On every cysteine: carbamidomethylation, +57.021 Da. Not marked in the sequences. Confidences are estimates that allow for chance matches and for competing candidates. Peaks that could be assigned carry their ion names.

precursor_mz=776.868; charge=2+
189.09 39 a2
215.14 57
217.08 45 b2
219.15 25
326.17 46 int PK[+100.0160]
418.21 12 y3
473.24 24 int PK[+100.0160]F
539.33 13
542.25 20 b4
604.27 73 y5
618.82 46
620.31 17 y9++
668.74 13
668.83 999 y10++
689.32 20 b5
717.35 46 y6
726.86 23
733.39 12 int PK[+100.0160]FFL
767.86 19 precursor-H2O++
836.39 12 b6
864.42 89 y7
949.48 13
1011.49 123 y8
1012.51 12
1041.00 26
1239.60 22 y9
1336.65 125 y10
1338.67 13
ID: SEPK[+100.0160]FFLGEENR
How sure: almost certain
PTMs: succinylation on K4
Formula: C69H101N17O24
Monoisotopic mass: 1551.7205 Da
Bond coverage: 7 of 11
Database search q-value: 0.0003
Source protein: Cytochrome b-c1 complex subunit 2, mitochondrial (QCR2, P07257)
Residues: 219-230
Observed mass: 1551.721 Da
Stretches of unproven order: S1-E2, G8-E9, E10-R12

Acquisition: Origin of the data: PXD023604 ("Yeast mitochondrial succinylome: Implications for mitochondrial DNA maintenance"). The sample is from Saccharomyces cerevisiae. Mitoplast proteins acetone-precipitated, reduced, alkylated, trypsin-digested, oxidised with H2O2, C18 SPE; 5% kept for protein background, 95% enriched with anti-succinyllysine antibody resin; LC-MS/MS on LTQ Orbitrap Elite. Sample details: material: mitochondria (mitoplasts); genotype: wild type; extract: anti-succinyllysine enrichment. Digestion: trypsin. How were the spectra acquired? On LTQ Orbitrap Elite, using HCD.